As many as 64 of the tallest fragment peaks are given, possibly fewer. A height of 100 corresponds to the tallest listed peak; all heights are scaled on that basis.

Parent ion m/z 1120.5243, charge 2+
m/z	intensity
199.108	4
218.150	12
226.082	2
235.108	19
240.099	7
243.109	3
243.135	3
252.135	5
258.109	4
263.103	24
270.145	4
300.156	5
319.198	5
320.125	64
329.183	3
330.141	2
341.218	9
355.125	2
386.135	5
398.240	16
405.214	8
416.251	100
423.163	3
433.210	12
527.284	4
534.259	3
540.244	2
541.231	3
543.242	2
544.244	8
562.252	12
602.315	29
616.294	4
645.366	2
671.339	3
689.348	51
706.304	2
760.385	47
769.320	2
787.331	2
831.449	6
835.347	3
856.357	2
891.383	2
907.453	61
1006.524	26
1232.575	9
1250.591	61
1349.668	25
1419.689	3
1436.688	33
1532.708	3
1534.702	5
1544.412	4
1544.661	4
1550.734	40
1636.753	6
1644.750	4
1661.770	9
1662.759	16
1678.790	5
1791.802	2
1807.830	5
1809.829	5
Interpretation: DFGLEQNSVEDVFASGEPTAK
Confidence in the match: 99%
Mods: none | Explained intensity: 87% | Backbone bonds with an ion: 16 of 20 | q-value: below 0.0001 | Protein: ABC transporter substrate-binding protein (FUT82_09415, A0A0B7GXI0) | Residues: 218-238 | Neutral mass: 2239.034 Da
Peaks accounted for: 199.11: internal PT, 218.15: y2, 235.11: a2, 240.10: internal EQ-H2O, 243.11: internal QN, 243.14: internal LE, 252.14: internal PTA-H2O, 258.11: internal EQ, 263.10: b2, 270.15: internal PTA, 300.16: internal GLE, 319.20: y3, 320.13: b3, 330.14: internal QNS, 398.24: y4-H2O, 405.21: a4, 416.25: y4, 433.21: b4, 527.28: y5-H2O, 534.26: a5, 544.24: b5-H2O, 562.25: b5, 602.32: y6, 671.34: y7-H2O, 689.35: y7, 760.39: y8, 787.33: b7-NH3, 891.38: b8, 907.45: y9, 1006.52: y10, 1232.58: y12-H2O, 1250.59: y12, 1349.67: y13, 1436.69: y14, 1550.73: y15, 1661.77: y16-NH3, 1678.79: y16, 1807.83: y17

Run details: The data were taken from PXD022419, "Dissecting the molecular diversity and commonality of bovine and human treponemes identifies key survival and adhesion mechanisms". The enzyme used for digestion was trypsin. These spectra were measured on Q Exactive.